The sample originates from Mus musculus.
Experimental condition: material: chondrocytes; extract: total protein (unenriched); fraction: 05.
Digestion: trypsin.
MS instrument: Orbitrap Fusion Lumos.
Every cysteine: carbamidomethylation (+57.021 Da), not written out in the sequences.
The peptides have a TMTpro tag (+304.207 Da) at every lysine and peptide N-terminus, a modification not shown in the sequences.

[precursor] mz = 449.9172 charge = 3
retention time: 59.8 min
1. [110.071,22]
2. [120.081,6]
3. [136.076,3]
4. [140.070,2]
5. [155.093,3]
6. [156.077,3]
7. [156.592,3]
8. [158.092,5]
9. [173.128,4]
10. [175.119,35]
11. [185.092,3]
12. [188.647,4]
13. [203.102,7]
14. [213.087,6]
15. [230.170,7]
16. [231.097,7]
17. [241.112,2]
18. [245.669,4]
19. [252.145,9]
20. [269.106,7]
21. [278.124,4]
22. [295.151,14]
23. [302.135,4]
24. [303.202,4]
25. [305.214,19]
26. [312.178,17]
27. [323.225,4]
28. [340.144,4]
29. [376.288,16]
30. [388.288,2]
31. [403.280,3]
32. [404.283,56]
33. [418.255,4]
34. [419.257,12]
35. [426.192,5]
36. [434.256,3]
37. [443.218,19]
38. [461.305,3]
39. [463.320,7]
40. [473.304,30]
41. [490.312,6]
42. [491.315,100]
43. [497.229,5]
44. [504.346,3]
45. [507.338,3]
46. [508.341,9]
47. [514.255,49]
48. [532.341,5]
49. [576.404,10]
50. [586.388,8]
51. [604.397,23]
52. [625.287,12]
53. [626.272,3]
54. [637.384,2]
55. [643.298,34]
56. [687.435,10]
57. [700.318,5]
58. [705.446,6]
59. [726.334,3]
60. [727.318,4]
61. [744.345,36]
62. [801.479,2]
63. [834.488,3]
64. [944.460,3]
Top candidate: VSITEAMHR
P(correct): 0.99
Mods: only the fixed ones | Molecular formula: C51[13C]7H99N15[15N]2O17S | Theoretical neutral mass: 1346.7301 Da | Explained intensity: 83% | Bond coverage: 8 of 8 | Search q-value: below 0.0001 | Source protein: Plectin (Plec, Q9QXS1) | Position in protein: 4436-4444 | Species: Mus musculus | Observed mass: 1346.730 Da | Residues whose order the peaks leave open: none
Fragment annotation: 110.07 imm H; 156.59 y2^2; 158.09 y1-NH3; 175.12 y1; 203.10 int. TE-CO; 213.09 int. TE-H2O; 231.10 int. TE; 241.11 int. MH-CO; 269.11 int. MH; 295.15 y2-NH3; 302.14 int. TEA; 305.21 intact tag; 312.18 y2; 340.14 int. AMH; 376.29 a1; 404.28 b1; 426.19 y3-NH3; 443.22 y3; 463.32 a2; 473.30 b2-H2O; 491.32 b2; 497.23 y4-NH3; 514.26 y4; 576.40 a3; 586.39 b3-H2O; 604.40 b3; 625.29 y5-H2O; 626.27 y5-NH3; 643.30 y5; 687.44 b4-H2O; 705.45 b4; 726.33 y6-H2O; 727.32 y6-NH3; 744.35 y6; 834.49 b5; 944.46 y8